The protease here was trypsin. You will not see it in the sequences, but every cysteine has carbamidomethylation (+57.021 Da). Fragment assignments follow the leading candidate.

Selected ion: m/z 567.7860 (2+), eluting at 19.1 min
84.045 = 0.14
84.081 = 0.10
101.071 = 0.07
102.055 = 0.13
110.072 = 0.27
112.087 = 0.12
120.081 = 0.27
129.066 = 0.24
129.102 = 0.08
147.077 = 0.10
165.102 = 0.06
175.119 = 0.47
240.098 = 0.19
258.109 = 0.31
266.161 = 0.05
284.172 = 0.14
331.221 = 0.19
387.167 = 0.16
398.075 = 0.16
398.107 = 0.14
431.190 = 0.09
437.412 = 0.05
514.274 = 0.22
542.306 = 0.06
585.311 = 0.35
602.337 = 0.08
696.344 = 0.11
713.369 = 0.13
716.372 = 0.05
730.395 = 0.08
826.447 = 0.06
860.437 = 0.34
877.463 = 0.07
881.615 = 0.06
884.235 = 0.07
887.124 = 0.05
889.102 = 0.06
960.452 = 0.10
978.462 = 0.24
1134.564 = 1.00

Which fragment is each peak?
175.119 y1 +R
331.221 y2 +R
602.337 y5 +AAE
730.395 y6 +Q
877.463 y7 +F
258.109 b2 +EQ
960.452 b8
514.274 y4-NH3
585.311 y5-NH3
713.369 y6-NH3
860.437 y7-NH3
240.098 b2-H2O
387.167 b3-H2O
102.055 a1
1134.564 parent
84.045 imm E-H2O
101.071 imm Q
112.087 imm R-NH3
120.081 imm F

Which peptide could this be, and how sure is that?
EQFQAAERR 99%

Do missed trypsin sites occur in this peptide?
After R8; 1 in total.

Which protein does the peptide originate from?
Paramyosin (A0A3Q0KIP4), residues 1655 to 1663 (other genes whose proteins hold it: 2).